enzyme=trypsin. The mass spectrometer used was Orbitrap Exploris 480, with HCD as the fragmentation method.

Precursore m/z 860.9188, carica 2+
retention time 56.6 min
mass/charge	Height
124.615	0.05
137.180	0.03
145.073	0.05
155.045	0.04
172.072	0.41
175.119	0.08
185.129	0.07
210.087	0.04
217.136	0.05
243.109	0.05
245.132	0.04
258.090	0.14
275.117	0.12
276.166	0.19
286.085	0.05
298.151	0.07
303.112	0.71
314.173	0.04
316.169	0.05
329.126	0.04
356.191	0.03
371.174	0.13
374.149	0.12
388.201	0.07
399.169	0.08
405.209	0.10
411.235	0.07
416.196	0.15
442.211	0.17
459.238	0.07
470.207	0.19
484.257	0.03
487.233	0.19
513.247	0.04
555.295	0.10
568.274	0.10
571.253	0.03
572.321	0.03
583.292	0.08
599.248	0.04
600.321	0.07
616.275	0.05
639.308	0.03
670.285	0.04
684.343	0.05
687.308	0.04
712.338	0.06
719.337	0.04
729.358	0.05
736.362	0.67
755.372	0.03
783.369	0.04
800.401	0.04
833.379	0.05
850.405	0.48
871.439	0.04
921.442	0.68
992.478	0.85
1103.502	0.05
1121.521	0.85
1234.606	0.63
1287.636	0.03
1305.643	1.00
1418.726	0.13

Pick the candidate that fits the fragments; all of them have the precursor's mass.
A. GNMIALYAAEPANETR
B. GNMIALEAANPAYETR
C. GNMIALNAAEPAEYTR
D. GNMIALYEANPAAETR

GNMIALEAANPAYETR, candidate B. Matches among the b and y ions: 12 for A, 21 for B, 14 for C and 12 for D.

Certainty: secure, 99%
Peak identities:
| m/z | ion |
|---|---|
| 155.045 | b2-NH3 |
| 172.072 | b2 |
| 175.119 | y1 |
| 185.129 | internal IA |
| 217.136 | internal MI-CO |
| 245.132 | internal MI |
| 275.117 | a3 |
| 276.166 | y2 |
| 286.085 | b3-NH3 |
| 303.112 | b3 |
| 314.173 | internal ALE |
| 316.169 | internal MIA |
| 388.201 | a4 |
| 399.169 | b4-NH3 |
| 405.209 | y3 |
| 416.196 | b4 |
| 459.238 | a5 |
| 470.207 | b5-NH3 |
| 487.233 | b5 |
| 568.274 | y4 |
| 572.321 | a6 |
| 583.292 | b6-NH3 |
| 600.321 | b6 |
| 639.308 | y5 |
| 712.338 | b7-NH3 |
| 719.337 | y6-NH3 |
| 729.358 | b7 |
| 736.362 | y6 |
| 783.369 | b8-NH3 |
| 800.401 | b8 |
| 833.379 | y7-NH3 |
| 850.405 | y7 |
| 871.439 | b9 |
| 921.442 | y8 |
| 992.478 | y9 |
| 1103.502 | y10-H2O |
| 1121.521 | y10 |
| 1234.606 | y11 |
| 1287.636 | y12-H2O |
| 1305.643 | y12 |
| 1418.726 | y13 |